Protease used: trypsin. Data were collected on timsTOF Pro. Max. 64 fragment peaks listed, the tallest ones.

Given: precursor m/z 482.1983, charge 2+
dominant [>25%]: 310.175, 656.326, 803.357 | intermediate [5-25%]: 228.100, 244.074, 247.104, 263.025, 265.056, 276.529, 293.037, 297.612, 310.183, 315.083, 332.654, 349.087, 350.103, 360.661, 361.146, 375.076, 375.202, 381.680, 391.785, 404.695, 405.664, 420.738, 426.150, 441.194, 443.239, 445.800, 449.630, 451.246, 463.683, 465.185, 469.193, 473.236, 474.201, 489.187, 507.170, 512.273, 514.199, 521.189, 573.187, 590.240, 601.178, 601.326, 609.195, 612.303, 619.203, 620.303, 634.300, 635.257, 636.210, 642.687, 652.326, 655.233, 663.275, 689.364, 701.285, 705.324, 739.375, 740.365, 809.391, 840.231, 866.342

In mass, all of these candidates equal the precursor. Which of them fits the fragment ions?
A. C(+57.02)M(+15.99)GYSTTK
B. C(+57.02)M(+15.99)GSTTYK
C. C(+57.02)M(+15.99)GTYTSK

B, peptide C(+57.02)M(+15.99)GSTTYK.

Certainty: 99%
Labelled peaks: y2 310.175, y4 512.273, y6 656.326, y7 803.357, b2-CH4SO 244.074, b6-H2O 636.210